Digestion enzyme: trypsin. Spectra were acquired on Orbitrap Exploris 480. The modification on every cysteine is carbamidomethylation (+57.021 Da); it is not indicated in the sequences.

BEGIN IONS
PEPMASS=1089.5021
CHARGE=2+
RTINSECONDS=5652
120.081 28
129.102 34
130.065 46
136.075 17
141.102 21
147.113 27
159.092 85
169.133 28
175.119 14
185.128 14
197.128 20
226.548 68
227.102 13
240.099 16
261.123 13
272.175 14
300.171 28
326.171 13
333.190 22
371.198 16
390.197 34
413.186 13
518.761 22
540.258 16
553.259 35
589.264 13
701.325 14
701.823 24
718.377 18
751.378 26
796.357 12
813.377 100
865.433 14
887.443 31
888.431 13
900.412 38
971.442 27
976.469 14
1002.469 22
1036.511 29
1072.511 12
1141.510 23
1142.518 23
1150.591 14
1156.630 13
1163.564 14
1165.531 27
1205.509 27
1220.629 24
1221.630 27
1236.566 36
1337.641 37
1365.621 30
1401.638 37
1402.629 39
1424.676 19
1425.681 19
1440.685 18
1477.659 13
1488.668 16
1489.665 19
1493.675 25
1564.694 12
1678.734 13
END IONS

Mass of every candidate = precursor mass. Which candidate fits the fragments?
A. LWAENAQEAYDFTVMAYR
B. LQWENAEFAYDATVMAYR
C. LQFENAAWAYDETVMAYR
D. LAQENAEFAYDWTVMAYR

It's A: LWAENAQEAYDFTVMAYR. Matched b and y fragment ions: 12 for A, 2 for B, 2 for C and 3 for D.

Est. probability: 99%
Interpreted peaks: F immonium at 120.081; Y immonium at 136.075; W immonium at 159.092; y1 at 175.119; a2 at 272.175; b2 at 300.171; y4 at 540.258; b7-NH3 at 796.357; b7 at 813.377; y7 at 887.443; y8 at 1002.469; y9 at 1165.531; y10 at 1236.566; y11 at 1365.621; y12 at 1493.675; y13 at 1564.694; y14 at 1678.734